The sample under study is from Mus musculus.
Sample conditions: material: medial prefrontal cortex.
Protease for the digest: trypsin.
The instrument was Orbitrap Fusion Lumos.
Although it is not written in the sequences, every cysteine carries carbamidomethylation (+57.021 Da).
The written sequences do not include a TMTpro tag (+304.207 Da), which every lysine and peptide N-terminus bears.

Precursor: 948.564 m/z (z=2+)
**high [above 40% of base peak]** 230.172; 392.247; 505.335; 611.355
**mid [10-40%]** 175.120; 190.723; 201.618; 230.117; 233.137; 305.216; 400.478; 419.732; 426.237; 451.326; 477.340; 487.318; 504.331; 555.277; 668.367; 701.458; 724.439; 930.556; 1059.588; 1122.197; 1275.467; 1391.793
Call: SIPVTQELICK, probability 99%
Bonds covered: 8 of 10 | Source protein: Inositol 1,4,5-trisphosphate-gated calcium channel ITPR1 (Itpr1, P11881) | Organism: Mus musculus | Order not fixed by the main ion series: P3-V4, T5-Q6
Peaks accounted for:
451.326 → y1
611.355 → y2
724.439 → y3
1391.793 → y9
392.247 → b1
505.335 → b2
701.458 → b4
930.556 → b6
1059.588 → b7
487.318 → b2-H2O
477.340 → a2
230.117 → int(TQ)
426.237 → int(PVTQ)
555.277 → int(PVTQE)
668.367 → int(PVTQEL)
305.216 → cleaved tag